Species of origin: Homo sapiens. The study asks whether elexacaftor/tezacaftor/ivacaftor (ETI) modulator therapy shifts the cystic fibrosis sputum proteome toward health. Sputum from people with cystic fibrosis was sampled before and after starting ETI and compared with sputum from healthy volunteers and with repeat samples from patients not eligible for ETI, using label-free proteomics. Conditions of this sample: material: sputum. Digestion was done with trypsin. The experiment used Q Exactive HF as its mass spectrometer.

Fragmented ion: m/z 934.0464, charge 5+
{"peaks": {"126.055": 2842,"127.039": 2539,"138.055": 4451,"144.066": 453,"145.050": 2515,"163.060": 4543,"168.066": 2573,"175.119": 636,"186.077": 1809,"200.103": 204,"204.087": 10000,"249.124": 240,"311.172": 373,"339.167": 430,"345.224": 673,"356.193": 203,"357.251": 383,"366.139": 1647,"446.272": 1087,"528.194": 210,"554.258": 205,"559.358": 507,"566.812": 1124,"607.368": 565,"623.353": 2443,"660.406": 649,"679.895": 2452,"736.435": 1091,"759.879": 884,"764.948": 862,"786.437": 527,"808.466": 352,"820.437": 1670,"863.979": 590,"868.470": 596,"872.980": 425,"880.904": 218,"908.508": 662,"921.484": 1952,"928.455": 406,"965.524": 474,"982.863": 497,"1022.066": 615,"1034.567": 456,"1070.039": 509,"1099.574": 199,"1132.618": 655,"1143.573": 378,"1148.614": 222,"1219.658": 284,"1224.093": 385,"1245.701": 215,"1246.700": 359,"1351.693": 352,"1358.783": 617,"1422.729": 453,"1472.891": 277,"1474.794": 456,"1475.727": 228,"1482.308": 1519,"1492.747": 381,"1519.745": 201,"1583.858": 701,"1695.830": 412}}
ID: LSLHRPALEDLLLGSEAN[+1702.5813]LTC[+57.0215]TLTGLR - 0.90
Order not shown by the fragments: L1-R5, P6-D10, G25-L26
Marked peaks: y1 +R at 175.119; y3 +GL at 345.224; y4 +T at 446.272; y5 +L at 559.358; y6 +T at 660.406; y7 +C[+57.0215] at 820.437; y8 +T at 921.484; y9 +L at 1034.567; y10 +N at 1148.614; y11 +A at 1219.658; y14 +GSE at 1492.747; b5 at 607.368; b10 at 1132.618; b10(2+) at 566.812; b11 +L at 1245.701; b11(2+) at 623.353; b12 +L at 1358.783; b12(2+) at 679.895; b13(2+) +L at 736.435; b14(2+) +G at 764.948; b15(2+) +S at 808.466; b16(2+) +E at 872.980; b17(2+) +A at 908.508; b18(2+) +N at 965.524; b19(2+) +L at 1022.066; y14-NH3 at 1475.727; b16-H2O(2+) at 863.979; HexNAc fragment at 138.055; HexNAc fragment at 144.066; HexNAc-2H2O at 168.066; HexNAc-H2O at 186.077; HexNAc at 204.087; HexHexNAc at 366.139; Hex2HexNAc at 528.194; Y0(2+) at 1482.308; Y1(2+) at 1583.858